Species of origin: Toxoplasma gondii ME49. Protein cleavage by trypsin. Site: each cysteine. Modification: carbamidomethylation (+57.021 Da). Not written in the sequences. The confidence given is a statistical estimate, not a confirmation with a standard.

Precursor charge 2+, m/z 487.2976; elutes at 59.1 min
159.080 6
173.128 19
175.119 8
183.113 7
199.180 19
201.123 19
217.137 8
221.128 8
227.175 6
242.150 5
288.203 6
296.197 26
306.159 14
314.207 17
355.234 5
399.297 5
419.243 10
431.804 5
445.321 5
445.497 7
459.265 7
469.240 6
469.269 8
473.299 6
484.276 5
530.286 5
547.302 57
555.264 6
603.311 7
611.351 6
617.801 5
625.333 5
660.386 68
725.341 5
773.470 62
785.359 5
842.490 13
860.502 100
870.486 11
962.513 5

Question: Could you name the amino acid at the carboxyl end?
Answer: Arginine, written R.

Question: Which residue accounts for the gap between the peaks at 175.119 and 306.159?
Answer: A gap of 131.040 fits methionine (M), residue mass 131.040.

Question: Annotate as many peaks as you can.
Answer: 175.119 (y(1)+ +R), 306.159 (y(2)+ +M), 419.243 (y(3)+ +I), 547.302 (y(4)+ +Q), 660.386 (y(5)+ +I), 773.470 (y(6)+ +L), 860.502 (y(7)+ +S), 201.123 (b(2)+ +IS), 314.207 (b(3)+ +L), 842.490 (y(7)-H2O+), 183.113 (b(2)-H2O+), 296.197 (b(3)-H2O+), 173.128 (a(2)+), 199.180 (internal LI-CO), 227.175 (internal LI), 242.150 (internal IQ), 355.234 (internal LIQ)

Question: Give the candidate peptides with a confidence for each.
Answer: ISLIQIMR (99%)

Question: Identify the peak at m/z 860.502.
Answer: The identity of the m/z 860.502 peak is y(7)+: the last 7 residues (SLIQIMR), charge 1+.

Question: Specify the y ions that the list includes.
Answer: y1, y2, y3, y4, y5, y6 and y7.

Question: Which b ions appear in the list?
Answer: b2 and b3.

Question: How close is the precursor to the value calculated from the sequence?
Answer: The mass error is +1.7 ppm, as the calculated m/z is 487.2968.